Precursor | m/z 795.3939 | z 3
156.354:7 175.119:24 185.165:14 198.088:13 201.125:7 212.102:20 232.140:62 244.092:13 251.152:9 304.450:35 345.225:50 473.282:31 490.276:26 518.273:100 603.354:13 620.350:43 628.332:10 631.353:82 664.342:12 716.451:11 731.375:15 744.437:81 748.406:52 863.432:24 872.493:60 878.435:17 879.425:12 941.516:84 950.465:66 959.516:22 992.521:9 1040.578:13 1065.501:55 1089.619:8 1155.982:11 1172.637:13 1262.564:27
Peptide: [-17.0265]-QGVLHLLQSVNM[+15.9949]DSDQFQLGR [0.99]
Explained intensity: 83%
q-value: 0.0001
Protein match: Unconventional myosin-Ie (MYO1E, Q12965)
Position in protein: 653-673
Organism: Homo sapiens
Observed mass: 2383.160 Da
Residues the ladder does not order: Q1-H5, V10-N11
Fragment annotation: 175.119 -> y_1, 232.140 -> y_2, 244.092 -> DQ internal, 345.225 -> y_3, 473.282 -> y_4, 490.276 -> a_5, 518.273 -> b_5, 603.354 -> a_6, 620.350 -> y_5, 631.353 -> b_6, 731.375 -> y_6-NH3, 744.437 -> b_7, 748.406 -> y_6, 863.432 -> y_7, 872.493 -> b_8, 941.516 -> b_9-H2O, 950.465 -> y_8, 959.516 -> b_9, 1040.578 -> b_10-H2O, 1065.501 -> y_9, 1172.637 -> b_11, 1262.564 -> y_11-CH4SO

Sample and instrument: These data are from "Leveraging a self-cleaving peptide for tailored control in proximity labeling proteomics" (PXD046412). This sample is of Homo sapiens origin. The sample: material: cells; extract: streptavidin pull-down of biotinylated proteins. The proteins had been digested by trypsin. The instrument in this experiment was Q Exactive HF. Peaks come from MaxQuant's processed lists, in which most multiply charged fragments are given as 1+.